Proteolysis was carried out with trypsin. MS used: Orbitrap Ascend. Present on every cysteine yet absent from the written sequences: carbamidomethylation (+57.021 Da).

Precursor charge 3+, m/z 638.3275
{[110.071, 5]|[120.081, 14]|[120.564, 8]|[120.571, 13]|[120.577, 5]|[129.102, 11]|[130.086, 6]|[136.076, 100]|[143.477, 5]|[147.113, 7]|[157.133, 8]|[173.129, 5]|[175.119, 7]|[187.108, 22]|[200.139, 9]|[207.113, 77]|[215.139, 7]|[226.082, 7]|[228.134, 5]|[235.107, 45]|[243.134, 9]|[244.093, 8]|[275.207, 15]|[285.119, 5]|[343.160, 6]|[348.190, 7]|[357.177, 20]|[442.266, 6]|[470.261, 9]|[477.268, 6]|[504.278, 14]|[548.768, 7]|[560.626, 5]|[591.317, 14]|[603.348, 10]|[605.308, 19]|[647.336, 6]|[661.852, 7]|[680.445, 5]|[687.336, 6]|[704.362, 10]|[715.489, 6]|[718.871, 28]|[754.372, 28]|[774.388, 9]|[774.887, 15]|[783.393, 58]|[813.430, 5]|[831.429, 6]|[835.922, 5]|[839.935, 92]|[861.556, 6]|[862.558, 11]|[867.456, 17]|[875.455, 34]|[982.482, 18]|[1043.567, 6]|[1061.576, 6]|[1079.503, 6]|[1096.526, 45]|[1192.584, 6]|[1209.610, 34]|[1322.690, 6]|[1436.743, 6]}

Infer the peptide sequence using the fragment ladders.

The precursor appears at m/z 638.3275 with charge 3+; its neutral mass is 1911.961 Da.

y ions: C-terminus first, starting mass water plus a proton (19.018):
y1 147.113: +128.095 = K
y2 275.207: +128.094 = K
y4 477.268: +202.061 = a gap that fits A + M, or D + S (order open)
y6 754.372: +277.104 = a gap that fits N + Y (order open)
y7 867.456: +113.084 = L/I
y8 982.482: +115.026 = D
y9 1096.526: +114.044 = N
y10 1209.610: +113.084 = L/I
y11 1322.690: +113.080 = L/I
y12 1436.743: +114.053 = N
Intact peptide (MH+) less the final y ion: 476.22 = a gap, left open

b series, reading in from the N-terminus, initial value a proton (1.007):
b2 235.107: +234.100 = a gap that fits A + Y, or F + S, or H + P (order open)
b3 348.190: +113.083 = L/I
b? 704.362: +356.172 = a gap, left open

Across the two ladders, b 348.190 to the complement of y 1436.743: 129.04 = E

Putting the steps together: <234.100>LENLLNDL<277.104><202.061>KK. This is not a full sequence. Any L could be I.

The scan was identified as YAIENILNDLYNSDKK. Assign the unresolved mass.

The gap of 234.100 is YA, calculated 234.100.
The gap of 277.104 is YN, calculated 277.106.
The gap of 202.061 is SD, calculated 202.059.
The peptide's calculated mass is 1911.958 Da.

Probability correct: 99%
Assigned peaks: 129.102 y1-H2O; 130.086 y1-NH3; 136.076 imm Y; 147.113 y1; 187.108 y3-NH3^2; 200.139 internal NI-CO; 207.113 a2; 215.139 internal IE-CO; 226.082 internal EN-H2O; 228.134 internal NI; 235.107 b2; 243.134 internal IE; 244.093 internal EN; 275.207 y2; 343.160 internal LND; 348.190 b3; 357.177 internal IEN; 470.261 internal IENI; 477.268 y4; 548.768 y9^2; 605.308 y10^2; 661.852 y11^2; 687.336 b6-NH3; 704.362 b6; 718.871 y12^2; 754.372 y6; 774.388 y13-H2O^2; 774.887 y13-NH3^2; 783.393 y13^2; 831.429 y14-NH3^2; 839.935 y14^2; 867.456 y7; 875.455 y15^2; 982.482 y8; 1079.503 y9-NH3; 1096.526 y9; 1192.584 y10-NH3; 1209.610 y10; 1322.690 y11; 1436.743 y12